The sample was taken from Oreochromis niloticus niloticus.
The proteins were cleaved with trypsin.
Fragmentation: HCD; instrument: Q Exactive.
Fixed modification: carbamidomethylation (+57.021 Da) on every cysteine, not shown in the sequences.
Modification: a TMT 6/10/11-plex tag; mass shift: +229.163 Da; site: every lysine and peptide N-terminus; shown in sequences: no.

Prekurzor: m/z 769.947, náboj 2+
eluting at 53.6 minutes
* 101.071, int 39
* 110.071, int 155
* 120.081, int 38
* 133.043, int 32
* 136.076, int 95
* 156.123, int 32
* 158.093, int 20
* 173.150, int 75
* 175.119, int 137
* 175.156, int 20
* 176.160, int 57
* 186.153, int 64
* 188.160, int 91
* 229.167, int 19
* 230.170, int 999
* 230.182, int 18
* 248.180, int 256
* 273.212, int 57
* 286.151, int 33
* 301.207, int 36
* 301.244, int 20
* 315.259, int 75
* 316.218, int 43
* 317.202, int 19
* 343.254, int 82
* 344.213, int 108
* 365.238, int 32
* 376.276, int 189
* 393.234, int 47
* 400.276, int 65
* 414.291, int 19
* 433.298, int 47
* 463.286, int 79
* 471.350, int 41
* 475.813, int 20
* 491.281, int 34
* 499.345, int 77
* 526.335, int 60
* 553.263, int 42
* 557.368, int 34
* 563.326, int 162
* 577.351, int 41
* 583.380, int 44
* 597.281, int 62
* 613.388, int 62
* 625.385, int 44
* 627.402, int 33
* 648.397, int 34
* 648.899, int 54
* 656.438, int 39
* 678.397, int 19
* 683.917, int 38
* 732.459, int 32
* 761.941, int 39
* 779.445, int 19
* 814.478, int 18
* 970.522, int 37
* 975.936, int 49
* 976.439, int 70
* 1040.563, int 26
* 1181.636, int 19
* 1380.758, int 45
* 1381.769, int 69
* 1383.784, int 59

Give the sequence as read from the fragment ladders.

The precursor, m/z 769.947 with charge state 2+, has neutral mass 1537.879 Da.

y ladder (C-terminus first), start = water + proton (19.018):
y1 376.276: +357.258 = K(+229.16)
y3 577.351: +201.075 = possibly N + S (order not shown)
y4 678.397: +101.046 = T
y5 779.445: +101.048 = T
y7 1040.563: +261.118 = possibly F + N (order not shown)
From the end of the y ladder to the whole peptide (MH+): 498.32 = an unread stretch

Series: b; read from: N-terminus; start: a proton (1.007):
b1 343.254: +342.247 = L/I with the terminal +229.16
b2 400.276: +57.022 = G
b3 499.345: +99.069 = V
b4 613.388: +114.043 = N

From b 613.388, y 779.445 and the neutral mass: 147.06 = F

What the steps support is LGVNFTT[gap 201.075]K; they leave the rest open. Mass does not tell L from I, so L stands for either.

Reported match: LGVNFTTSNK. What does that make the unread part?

- SN: calculated 201.075, observed 201.075
Total: 1537.887 Da calculated, 1537.879 Da from the precursor.

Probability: 99%
Peaks accounted for: 120.081 [immonium F]; 230.170 [whole tag]; 315.259 [a1]; 343.254 [b1]; 376.276 [y1]; 400.276 [b2]; 471.350 [a3]; 499.345 [b3]; 577.351 [y3]; 613.388 [b4]; 678.397 [y4]; 779.445 [y5]; 1040.563 [y7]